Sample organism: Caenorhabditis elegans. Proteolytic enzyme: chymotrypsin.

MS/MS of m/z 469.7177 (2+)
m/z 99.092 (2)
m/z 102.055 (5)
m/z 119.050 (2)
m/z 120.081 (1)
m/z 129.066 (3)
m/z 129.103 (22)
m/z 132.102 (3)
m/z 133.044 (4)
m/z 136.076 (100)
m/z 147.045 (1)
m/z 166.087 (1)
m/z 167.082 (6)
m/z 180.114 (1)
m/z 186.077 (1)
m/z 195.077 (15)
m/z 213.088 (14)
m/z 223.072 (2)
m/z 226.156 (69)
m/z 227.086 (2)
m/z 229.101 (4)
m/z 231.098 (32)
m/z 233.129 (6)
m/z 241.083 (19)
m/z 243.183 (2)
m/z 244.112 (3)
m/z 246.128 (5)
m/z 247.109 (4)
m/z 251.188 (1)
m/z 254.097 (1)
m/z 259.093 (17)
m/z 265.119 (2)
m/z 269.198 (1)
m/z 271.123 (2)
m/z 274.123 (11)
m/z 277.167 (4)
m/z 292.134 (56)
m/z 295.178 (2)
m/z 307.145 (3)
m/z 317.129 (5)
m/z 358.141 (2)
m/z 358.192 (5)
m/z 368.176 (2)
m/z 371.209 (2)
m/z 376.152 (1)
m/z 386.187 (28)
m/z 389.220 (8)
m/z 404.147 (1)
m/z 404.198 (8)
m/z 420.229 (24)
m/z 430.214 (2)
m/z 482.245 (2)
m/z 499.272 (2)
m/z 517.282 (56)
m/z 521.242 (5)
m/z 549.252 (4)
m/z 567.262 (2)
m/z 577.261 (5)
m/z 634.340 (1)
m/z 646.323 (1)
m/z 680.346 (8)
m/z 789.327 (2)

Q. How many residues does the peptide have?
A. The peptide has 7 residues.

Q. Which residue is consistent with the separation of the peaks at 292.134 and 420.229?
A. The spacing comes out at 128.095. That corresponds to lysine (K), residue mass 128.095.

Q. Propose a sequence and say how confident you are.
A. EEYPKC[+57.0215]L (prob. 0.99)

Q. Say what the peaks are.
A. 132.102 y1, 292.134 y2, 420.229 y3, 517.282 y4, 680.346 y5, 259.093 b2, 274.123 y2-H2O, 499.272 y4-H2O, 241.083 b2-H2O, 404.147 b3-H2O, 789.327 b6-H2O, 102.055 a1, 231.098 a2, 226.156 internal-PK, 386.187 internal-PKC[+57.0215], 389.220 internal-YPK, 549.252 internal-YPKC[+57.0215], 133.044 immonium C(cam), 136.076 immonium Y

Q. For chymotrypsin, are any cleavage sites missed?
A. Zero.

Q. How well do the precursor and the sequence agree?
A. The expected m/z is 469.7180, making the error -0.7 ppm.

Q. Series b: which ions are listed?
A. b2.

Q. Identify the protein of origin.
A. Large ribosomal subunit protein uL10 (rplp-0, Q93572), residues 22 to 28.